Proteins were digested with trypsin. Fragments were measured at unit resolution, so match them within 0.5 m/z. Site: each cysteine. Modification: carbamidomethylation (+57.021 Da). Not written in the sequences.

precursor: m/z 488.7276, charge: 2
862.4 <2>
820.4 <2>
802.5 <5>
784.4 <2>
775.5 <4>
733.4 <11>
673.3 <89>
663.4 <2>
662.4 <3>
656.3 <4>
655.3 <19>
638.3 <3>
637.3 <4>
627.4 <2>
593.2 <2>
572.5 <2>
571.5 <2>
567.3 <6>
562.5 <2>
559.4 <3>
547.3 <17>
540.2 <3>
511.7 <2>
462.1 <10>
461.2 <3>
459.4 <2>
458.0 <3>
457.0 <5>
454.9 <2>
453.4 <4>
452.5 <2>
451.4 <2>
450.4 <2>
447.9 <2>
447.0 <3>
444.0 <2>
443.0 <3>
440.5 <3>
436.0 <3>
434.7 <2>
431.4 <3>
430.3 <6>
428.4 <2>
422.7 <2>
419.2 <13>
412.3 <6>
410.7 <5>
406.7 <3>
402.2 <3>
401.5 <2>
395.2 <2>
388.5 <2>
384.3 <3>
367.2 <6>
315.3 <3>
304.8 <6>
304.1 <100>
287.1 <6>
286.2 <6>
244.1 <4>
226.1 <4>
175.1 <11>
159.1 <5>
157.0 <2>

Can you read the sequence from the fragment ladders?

The 2+ precursor at m/z 488.7276 corresponds to a neutral mass of 975.441 Da.

The y ions, taken from the C-terminus, build up from water plus a proton (19.018):
y1 175.1: +156.1 = R
y2 304.1: +129.0 = E
y3 419.2: +115.1 = D
y4 547.3: +128.1 = K/Q
y5 733.4: +186.1 = W
y6 820.4: +87.0 = S
MH+ exceeds the last y ion by 156.0, corresponding to possibly R, or G + V

b-ion ladder, read starting at the N-terminus, from a single proton (1.007):
b2 244.1: +243.1 = possibly D + K/Q, or E + N, or G + W, or R + S
b3 430.3: +186.2 = W
b5 673.3: +243.0 = possibly D + K/Q, or E + N, or G + W, or R + S
From the last b ion to the whole peptide (MH+ - H2O): 285.1 = possibly E + R, or V + W

Partial sequence: <156.0>SW(K/Q)DER.

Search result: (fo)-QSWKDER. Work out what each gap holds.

156.0 = (fo)-Q (calculated 156.053)
Calculated mass 975.441 Da; observed 975.441 Da.

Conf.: probable, 90%
Labelled peaks:
immonium W: 159.1
y1: 175.1
b2-H2O: 226.1
b2: 244.1
y2-H2O: 286.2
y2-NH3: 287.1
y2: 304.1
y5²⁺: 367.2
y6²⁺: 410.7
b3-H2O: 412.3
y3: 419.2
b3: 430.3
b4-H2O: 540.2
y4: 547.3
b5-H2O: 655.3
b5: 673.3
y5: 733.4
y6: 820.4